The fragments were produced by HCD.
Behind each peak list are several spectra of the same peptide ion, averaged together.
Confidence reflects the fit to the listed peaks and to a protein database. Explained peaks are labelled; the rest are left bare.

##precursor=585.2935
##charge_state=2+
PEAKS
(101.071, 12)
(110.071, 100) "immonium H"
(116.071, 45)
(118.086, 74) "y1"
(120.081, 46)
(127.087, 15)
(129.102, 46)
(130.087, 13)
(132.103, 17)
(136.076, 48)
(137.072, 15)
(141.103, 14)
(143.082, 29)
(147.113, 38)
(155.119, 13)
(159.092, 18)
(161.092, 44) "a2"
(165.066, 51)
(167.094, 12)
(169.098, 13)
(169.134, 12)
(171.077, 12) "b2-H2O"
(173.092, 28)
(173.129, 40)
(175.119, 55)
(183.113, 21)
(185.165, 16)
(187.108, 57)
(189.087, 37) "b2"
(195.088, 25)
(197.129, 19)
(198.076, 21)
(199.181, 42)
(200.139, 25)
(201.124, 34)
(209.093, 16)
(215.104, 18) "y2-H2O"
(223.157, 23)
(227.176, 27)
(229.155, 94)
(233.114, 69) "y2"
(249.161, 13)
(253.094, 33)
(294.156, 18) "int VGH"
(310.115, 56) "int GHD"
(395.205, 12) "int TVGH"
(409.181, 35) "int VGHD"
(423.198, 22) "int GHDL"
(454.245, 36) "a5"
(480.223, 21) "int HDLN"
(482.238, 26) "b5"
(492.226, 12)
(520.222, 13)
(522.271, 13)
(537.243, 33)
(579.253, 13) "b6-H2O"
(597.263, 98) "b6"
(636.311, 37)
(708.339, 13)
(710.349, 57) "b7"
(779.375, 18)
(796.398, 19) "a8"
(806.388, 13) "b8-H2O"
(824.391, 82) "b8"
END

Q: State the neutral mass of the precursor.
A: The expression (m/z − 1.00728) × 2 evaluates to 1168.572 Da.

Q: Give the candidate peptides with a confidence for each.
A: STVGHDLNLDV (99%)

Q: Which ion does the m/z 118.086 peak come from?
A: The signal at m/z 118.086 is annotated y1: the last residue (V), charge 1+.

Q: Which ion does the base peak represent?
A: Identity of m/z 110.071: immonium H - the immonium ion of histidine.